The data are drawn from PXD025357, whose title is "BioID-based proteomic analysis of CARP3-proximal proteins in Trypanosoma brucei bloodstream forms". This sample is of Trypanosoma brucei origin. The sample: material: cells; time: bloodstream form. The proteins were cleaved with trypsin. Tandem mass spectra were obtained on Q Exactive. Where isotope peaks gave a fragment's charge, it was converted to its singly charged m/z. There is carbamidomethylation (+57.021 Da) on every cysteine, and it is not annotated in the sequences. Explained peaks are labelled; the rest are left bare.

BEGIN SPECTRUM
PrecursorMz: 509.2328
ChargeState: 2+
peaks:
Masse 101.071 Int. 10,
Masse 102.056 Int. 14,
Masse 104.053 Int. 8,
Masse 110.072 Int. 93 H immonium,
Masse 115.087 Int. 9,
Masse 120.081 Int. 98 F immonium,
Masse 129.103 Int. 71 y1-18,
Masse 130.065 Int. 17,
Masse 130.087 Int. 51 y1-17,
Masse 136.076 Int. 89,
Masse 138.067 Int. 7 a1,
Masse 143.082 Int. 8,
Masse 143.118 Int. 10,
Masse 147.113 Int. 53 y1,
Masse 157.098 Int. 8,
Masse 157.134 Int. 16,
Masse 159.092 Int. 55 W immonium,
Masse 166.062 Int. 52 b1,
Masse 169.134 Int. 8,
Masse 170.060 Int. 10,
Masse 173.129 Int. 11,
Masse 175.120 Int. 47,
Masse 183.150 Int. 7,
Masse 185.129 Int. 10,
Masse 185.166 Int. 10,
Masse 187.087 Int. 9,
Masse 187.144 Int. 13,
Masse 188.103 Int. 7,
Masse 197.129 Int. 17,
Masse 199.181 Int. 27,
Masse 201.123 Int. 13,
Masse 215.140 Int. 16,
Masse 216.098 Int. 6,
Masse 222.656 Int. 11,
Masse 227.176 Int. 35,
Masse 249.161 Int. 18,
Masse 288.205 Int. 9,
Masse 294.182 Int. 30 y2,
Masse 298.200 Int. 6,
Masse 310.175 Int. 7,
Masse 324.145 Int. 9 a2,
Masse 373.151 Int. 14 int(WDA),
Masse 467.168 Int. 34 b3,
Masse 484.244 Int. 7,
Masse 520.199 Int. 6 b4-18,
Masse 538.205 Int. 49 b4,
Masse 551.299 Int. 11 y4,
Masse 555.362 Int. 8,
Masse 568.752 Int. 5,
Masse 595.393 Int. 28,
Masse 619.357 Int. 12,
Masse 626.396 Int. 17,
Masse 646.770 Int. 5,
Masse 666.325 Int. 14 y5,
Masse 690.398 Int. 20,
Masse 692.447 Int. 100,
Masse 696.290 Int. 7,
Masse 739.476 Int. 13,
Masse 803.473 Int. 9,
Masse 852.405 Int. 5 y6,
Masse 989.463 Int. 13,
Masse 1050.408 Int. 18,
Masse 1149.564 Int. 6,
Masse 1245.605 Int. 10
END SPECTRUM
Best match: (fo)-HWDAWFK, 90%
PTMs: formylation on the N-terminus
Formula: C51H60N12O11
Calculated monoisotopic mass: 1016.4505 Da
Intensity explained: 46%
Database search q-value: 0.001
Order not fixed by the main ion series: none